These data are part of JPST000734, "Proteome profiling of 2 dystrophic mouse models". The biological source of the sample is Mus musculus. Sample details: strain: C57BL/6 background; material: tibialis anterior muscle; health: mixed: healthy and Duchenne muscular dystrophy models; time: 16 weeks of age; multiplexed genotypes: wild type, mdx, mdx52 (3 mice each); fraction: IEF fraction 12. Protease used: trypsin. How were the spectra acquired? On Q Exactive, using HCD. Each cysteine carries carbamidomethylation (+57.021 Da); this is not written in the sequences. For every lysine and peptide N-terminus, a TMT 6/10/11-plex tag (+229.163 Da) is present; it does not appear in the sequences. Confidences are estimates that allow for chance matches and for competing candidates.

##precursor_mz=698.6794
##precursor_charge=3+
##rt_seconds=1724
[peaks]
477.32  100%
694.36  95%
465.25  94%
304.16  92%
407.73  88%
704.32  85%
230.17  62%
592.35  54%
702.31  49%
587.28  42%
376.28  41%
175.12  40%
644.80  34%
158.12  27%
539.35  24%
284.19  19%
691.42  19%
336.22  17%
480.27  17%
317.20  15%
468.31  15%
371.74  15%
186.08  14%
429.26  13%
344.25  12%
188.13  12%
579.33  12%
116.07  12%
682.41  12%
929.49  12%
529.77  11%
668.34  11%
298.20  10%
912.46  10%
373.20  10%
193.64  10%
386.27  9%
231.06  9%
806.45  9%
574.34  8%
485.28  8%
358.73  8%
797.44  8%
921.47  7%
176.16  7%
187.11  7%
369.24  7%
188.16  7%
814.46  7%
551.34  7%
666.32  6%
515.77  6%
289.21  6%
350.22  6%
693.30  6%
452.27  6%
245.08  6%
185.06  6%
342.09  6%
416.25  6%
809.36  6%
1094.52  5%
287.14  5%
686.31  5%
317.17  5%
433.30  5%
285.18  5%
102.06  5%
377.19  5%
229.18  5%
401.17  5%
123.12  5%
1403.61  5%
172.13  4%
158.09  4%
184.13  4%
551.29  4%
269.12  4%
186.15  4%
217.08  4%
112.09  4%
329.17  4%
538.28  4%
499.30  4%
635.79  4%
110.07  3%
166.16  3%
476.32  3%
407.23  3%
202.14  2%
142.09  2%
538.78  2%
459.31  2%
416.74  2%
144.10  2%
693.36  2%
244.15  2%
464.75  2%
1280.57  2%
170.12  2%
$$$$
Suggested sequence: RVAE[Methyl]DDEDDDVDTK (strong)
Mods: methylation on E4; Calculated mass: 2093.0166 Da; Observed mass: 2093.016 Da; Residues the ladder does not order: V2-E4
Interpreted peaks: y1 (376.28) | y2 (477.32) | y3 (592.35) | y4 (691.42) | y5 (806.45) | y6 (921.47) | y9 (1280.57) | b1 (386.27) | b1^2+ (193.64) | b4^2+ (350.22) | b5 (814.46) | b5^2+ (407.73) | b6 (929.49) | b6^2+ (465.25) | b7^2+ (529.77) | b8^2+ (587.28) | b9^2+ (644.80) | b10 (1403.61) | b10^2+ (702.31) | b12^2+ (809.36) | y2-18 (459.31) | y3-18 (574.34) | b2-17 (468.31) | b3-17 (539.35) | b4-17 (682.41) | b5-17 (797.44) | b6-17 (912.46) | b9-18^2+ (635.79) | b10-18^2+ (693.30) | int DT (217.08) | int DD (231.06) | int DE (245.08) | immonium E (102.06) | immonium R-17 (112.09) | whole tag (230.17)